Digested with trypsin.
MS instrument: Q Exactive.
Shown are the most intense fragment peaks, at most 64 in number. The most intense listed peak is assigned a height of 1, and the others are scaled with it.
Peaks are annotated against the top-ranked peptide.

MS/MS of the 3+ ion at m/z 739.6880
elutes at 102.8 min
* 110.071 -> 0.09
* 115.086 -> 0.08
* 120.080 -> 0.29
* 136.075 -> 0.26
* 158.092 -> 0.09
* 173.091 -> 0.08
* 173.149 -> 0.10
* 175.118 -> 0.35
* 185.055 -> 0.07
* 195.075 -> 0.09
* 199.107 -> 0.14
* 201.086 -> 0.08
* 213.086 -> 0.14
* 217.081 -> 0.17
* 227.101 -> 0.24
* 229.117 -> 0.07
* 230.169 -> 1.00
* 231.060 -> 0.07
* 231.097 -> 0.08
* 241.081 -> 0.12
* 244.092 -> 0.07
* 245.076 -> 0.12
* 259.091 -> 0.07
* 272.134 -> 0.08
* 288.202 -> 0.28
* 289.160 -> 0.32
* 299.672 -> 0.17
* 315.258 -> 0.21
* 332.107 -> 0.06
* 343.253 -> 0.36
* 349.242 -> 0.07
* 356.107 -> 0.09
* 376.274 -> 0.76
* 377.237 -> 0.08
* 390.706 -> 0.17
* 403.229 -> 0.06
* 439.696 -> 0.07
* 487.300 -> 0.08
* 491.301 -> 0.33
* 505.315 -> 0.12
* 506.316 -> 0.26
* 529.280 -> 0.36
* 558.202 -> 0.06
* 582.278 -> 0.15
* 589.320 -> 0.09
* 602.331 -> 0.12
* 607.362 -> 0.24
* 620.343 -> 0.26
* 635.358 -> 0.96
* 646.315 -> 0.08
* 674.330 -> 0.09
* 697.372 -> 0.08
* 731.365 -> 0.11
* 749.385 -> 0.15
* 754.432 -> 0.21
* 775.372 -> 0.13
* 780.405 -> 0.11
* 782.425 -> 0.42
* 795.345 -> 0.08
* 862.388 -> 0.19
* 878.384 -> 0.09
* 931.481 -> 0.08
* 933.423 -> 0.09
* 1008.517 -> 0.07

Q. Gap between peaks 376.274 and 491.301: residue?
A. The observed gap, 115.027, agrees with the residue mass of asparagine (N) with deamidation, 115.027.

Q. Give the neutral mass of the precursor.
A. With 1.00728 as the proton mass, (m/z − 1.00728) × 3 = 2216.042 Da.

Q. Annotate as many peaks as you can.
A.
376.274  y1 +K(tmt)
491.301  y2 +N(deam)
620.343  y3 +E
749.385  y4 +E
343.253  b1 +(tmt)-I
506.316  b2 +Y
635.358  b3 +E
782.425  b4 +F
1008.517  b6 +PE
602.331  y3-H2O
315.258  a1
607.362  a3
754.432  a4
199.107  internal PE-CO
213.086  internal ET-H2O
217.081  internal TD
227.101  internal PE
231.060  internal DD
231.097  internal ET
241.081  internal EE-H2O
245.076  internal DE
259.091  internal EE
332.107  internal TDD
558.202  internal PETDD
120.080  immonium F
136.075  immonium Y
230.169  tag ion

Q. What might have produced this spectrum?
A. (tmt)-IYEFPETDDEEEN(deam)K(tmt)
Conf.: confident

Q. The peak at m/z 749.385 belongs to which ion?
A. Ion y4 is the peak at m/z 749.385: the last 4 residues (EENK), charge 1+.

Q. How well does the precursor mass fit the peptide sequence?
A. The m/z should be 739.6878 in theory, so the error is +0.3 ppm.

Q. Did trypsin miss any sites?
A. No.